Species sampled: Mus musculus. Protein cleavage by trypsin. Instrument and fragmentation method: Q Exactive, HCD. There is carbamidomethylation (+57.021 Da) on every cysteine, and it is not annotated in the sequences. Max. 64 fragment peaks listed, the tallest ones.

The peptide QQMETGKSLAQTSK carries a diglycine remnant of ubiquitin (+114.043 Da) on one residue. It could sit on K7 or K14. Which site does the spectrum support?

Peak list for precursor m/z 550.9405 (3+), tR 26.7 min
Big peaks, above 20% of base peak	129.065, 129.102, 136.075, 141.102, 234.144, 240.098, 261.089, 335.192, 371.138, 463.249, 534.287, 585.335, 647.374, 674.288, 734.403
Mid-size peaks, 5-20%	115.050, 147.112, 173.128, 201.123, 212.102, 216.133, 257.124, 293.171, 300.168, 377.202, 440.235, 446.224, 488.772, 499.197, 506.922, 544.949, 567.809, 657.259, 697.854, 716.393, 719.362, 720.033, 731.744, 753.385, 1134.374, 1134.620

Compatible with y5 at 534.287, y6 at 647.374 and y7 at 734.403: K7. Not compatible: K14. The site is K7, that is, QQMETGK(+114.04)SLAQTSK.

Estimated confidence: 99%
Peaks accounted for:
ion	m/z
y1-H2O	129.102
y1	147.112
int. SL-CO	173.128
int. SL	201.123
y2-H2O	216.133
y2	234.144
b2-NH3	240.098
b2	257.124
int. ME	261.089
int. GK(+114.04)	300.168
y3	335.192
b3-NH3	371.138
y4-NH3	446.224
y4	463.249
y8++	488.772
b4-H2O	499.197
y5	534.287
y10++	567.809
y6	647.374
b6-H2O	657.259
y12++	697.854
y7-H2O	716.393
y7	734.403